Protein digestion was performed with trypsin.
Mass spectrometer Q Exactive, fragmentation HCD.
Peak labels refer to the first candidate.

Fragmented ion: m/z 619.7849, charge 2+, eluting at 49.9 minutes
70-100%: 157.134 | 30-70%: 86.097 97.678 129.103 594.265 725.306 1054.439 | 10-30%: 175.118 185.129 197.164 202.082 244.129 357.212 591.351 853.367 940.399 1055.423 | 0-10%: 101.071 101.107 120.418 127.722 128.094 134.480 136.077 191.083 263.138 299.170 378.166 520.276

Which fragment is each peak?
- imm(L/I), 86.097
- imm(Q), 101.071
- a2+, 157.134
- y1+, 175.118
- b2+, 185.129
- int NS, 202.082
- b3+, 299.170
- y5+, 594.265
- y6+, 725.306
- y7+, 853.367
- y8+, 940.399
- y9+, 1054.439

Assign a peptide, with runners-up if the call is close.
{"AINSQMSMSNR": "very high, 99%"}

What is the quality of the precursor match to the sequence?
The error is +0.7 ppm, given a calculated m/z of 619.7844.

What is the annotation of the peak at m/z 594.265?
m/z 594.265 corresponds to y5+, i.e. the last 5 residues (SMSNR), charge 1+.

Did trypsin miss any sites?
The peptide contains none.

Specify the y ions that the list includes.
y1, y5, y6, y7, y8 and y9.